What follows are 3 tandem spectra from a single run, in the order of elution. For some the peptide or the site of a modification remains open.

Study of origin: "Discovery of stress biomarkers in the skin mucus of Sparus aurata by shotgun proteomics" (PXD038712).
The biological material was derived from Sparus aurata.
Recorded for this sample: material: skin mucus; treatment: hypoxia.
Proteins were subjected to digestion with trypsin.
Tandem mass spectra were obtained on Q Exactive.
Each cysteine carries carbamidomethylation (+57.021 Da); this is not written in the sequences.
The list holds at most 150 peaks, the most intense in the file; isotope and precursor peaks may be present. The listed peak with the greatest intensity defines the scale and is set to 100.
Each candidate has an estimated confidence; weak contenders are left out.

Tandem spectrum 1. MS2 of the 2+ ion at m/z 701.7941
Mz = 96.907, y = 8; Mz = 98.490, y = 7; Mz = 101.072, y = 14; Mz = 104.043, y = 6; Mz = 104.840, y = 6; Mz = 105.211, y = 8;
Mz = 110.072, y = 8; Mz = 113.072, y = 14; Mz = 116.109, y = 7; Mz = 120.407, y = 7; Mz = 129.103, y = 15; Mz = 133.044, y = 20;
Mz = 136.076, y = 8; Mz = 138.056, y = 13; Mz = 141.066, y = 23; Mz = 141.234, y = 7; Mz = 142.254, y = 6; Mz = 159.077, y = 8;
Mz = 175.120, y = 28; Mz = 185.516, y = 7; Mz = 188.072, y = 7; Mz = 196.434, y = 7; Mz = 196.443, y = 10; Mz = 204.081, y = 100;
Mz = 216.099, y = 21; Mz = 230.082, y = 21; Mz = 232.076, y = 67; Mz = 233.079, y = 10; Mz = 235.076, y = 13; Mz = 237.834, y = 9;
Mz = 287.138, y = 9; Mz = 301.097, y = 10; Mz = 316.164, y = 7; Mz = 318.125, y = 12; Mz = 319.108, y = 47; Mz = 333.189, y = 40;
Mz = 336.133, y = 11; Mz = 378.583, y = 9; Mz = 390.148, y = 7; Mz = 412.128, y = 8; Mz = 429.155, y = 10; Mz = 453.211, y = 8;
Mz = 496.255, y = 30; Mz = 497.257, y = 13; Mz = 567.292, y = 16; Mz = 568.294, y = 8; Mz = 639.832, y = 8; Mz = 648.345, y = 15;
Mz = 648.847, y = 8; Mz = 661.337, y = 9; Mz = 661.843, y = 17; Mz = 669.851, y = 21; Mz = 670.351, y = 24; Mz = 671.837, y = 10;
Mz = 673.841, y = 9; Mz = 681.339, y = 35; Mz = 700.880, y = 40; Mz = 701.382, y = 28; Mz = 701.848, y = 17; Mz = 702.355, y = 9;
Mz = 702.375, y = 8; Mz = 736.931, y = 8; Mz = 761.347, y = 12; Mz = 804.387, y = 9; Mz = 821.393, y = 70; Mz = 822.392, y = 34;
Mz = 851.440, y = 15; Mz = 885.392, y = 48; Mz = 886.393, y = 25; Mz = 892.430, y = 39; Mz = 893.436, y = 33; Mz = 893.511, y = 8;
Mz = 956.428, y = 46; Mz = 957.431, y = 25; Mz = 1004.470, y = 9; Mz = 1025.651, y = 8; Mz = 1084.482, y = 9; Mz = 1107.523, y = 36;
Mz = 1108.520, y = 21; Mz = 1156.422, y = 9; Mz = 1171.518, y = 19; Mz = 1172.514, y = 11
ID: CASQAGM(ox)NAYGTR
Assignment confidence: 99%
Calculated monoisotopic mass: 1401.5765 Da | Measured neutral mass: 1401.574 Da
Peak annotations: [(101.072, "imm(Q)"), (133.044, "a1"), (136.076, "imm(Y)"), (141.066, "int(AS-H2O)"), (159.077, "int(AS)"), (175.120, "y1"), (204.081, "a2"), (216.099, "int(SQ)"), (232.076, "b2"), (233.079, "b2 M+1"), (287.138, "int(ASQ)"), (301.097, "b3-H2O"), (316.164, "y3-NH3"), (319.108, "b3"), (333.189, "y3"), (390.148, "int(AGM(ox)N)"), (429.155, "b4-H2O"), (496.255, "y4"), (497.257, "y4 M+1"), (567.292, "y5"), (568.294, "y5 M+1"), (681.339, "y6"), (821.393, "y8-CH4SO"), (822.392, "y8-CH4SO M+1"), (885.392, "y8"), (886.393, "y8 M+1"), (892.430, "y9-CH4SO"), (893.436, "y9-CH4SO M+1"), (956.428, "y9"), (957.431, "y9 M+1"), (1084.482, "y10"), (1107.523, "y11-CH4SO"), (1108.520, "y11-CH4SO M+1"), (1171.518, "y11"), (1172.514, "y11 M+1")]

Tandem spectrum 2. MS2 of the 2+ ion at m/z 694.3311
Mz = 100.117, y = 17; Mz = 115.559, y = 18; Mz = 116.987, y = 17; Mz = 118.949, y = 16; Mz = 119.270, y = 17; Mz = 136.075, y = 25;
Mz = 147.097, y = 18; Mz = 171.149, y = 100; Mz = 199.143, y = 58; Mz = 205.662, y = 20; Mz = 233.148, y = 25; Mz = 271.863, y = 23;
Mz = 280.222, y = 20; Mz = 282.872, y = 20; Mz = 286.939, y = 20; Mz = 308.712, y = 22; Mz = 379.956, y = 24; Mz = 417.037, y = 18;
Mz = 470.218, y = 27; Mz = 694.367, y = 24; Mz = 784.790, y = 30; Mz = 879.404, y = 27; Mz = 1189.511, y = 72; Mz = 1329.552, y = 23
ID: VVLACCSEFFR
Assignment confidence: 60%
Measured neutral mass: 1386.648 Da
Peak annotations: [(171.149, "a2"), (199.143, "b2"), (1189.511, "y9")]

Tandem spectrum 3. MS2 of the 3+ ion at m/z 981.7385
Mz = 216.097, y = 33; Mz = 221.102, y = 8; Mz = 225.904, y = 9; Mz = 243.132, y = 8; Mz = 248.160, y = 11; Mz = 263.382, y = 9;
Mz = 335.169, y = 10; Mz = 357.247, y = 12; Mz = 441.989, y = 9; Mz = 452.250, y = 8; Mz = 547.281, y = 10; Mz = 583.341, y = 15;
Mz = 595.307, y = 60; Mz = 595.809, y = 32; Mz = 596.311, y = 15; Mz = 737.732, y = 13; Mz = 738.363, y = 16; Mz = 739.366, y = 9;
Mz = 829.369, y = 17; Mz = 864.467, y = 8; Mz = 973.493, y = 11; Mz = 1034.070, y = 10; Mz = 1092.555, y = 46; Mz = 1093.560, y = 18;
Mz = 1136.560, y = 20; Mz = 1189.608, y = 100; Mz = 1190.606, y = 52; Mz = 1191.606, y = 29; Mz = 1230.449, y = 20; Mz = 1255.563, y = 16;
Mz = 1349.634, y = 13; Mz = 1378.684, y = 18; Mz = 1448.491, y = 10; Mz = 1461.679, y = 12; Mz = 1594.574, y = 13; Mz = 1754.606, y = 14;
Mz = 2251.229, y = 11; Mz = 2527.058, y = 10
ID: SQVCDDHCIDGCFCPPGTVFDDITK
Assignment confidence: 90%
Calculated monoisotopic mass: 2942.1980 Da | Measured neutral mass: 2942.194 Da
Peak annotations: [(216.097, "b2"), (248.160, "y2"), (452.250, "int(PPGTV)"), (595.307, "y11²⁺"), (595.809, "y11²⁺ M+1"), (596.311, "y11²⁺ M+2"), (738.363, "y6"), (739.366, "y6 M+1"), (1092.555, "y10"), (1093.560, "y10 M+1"), (1189.608, "y11"), (1190.606, "y11 M+1"), (1191.606, "y11 M+2"), (1230.449, "b10"), (1349.634, "y12"), (1594.574, "b13"), (1754.606, "b14")]